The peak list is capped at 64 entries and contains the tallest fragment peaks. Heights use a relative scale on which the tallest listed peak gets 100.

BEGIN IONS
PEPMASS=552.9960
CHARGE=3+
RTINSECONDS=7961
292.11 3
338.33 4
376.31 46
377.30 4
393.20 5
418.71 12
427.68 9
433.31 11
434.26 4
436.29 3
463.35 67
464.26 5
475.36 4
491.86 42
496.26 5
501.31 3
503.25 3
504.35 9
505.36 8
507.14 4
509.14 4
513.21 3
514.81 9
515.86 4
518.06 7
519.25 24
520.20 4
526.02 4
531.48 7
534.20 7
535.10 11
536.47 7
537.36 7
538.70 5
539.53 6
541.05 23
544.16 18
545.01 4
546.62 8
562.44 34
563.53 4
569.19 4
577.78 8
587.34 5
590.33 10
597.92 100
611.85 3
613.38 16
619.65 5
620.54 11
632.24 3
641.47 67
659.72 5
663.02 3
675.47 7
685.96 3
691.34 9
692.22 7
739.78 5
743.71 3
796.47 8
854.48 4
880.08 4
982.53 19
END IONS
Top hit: (tmt)-GFGVTYQLVSK(tmt) [0.99]
Mods: a TMT 6/10/11-plex tag on the N-terminus and a TMT 6/10/11-plex tag on K11
Chemical formula: C72[13C]8H127N15[15N]2O20
Bond coverage: 8 of 10
Protein match: E3 ubiquitin-protein ligase RNF8 (RNF8, O76064)
Residues: 43-53
Species: Homo sapiens
Observed mass: 1655.966 Da
Ions assigned: 597.92 is b9++, 463.35 is y2, 641.47 is b10++, 376.31 is y1, 491.86 is b7++, 562.44 is y3, 982.53 is b7, 418.71 is b6-H2O++, 590.33 is b4, 691.34 is b5, 427.68 is b6++, 675.47 is y4, 464.26 is y2 M+1, 377.30 is y1 M+1, 854.48 is b6, 563.53 is y3 M+1, 685.96 is y10++

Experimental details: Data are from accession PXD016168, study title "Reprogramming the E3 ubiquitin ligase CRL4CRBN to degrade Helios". The origin of the sample is Homo sapiens. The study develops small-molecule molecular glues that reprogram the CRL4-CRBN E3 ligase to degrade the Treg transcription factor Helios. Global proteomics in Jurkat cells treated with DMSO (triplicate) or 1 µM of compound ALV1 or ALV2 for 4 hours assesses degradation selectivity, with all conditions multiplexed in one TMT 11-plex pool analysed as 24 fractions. The sample: run type: fraction series; strain: Jurkat; material: cells; health: T-cell acute lymphoblastic leukemia cell line; time: 4 hours; tmt channels: vehicle (DMSO) x3, ALV1 1 µM, ALV2 1 µM; fraction: 9. Peptides were generated by digestion with trypsin. Data were collected with CID fragmentation on Orbitrap Fusion Lumos. Fragment tolerance: 0.5 m/z.